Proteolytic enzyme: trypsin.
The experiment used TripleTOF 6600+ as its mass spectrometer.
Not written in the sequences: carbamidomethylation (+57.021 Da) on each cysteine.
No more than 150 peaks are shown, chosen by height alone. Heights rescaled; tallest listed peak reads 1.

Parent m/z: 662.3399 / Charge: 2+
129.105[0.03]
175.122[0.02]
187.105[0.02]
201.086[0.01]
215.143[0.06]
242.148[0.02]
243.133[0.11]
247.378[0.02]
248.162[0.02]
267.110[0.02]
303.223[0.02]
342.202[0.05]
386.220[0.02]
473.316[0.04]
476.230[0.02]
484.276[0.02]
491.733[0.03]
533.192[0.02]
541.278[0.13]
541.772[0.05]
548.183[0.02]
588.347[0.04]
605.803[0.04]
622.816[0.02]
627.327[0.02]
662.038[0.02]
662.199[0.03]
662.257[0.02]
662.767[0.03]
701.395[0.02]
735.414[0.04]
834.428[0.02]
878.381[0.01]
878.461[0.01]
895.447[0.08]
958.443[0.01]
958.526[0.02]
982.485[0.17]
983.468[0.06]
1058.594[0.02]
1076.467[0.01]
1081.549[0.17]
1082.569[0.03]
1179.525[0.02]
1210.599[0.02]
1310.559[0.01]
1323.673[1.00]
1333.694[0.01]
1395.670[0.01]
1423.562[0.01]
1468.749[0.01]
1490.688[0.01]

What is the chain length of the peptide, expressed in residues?
It has 11 residues.

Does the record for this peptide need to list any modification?
No, there is none to report.

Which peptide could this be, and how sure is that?
  IEVSCFDGIKR [99%]

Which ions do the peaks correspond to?
y_1	175.122
a_2	215.143
b_2	243.133
b_3	342.202
y_4	473.316
y_8++	491.733
y_9++	541.278
y_5	588.347
y_10++	605.803
y_6	735.414
y_7	895.447
y_8	982.485
y_9	1081.549
y_10	1210.599
parent	1323.673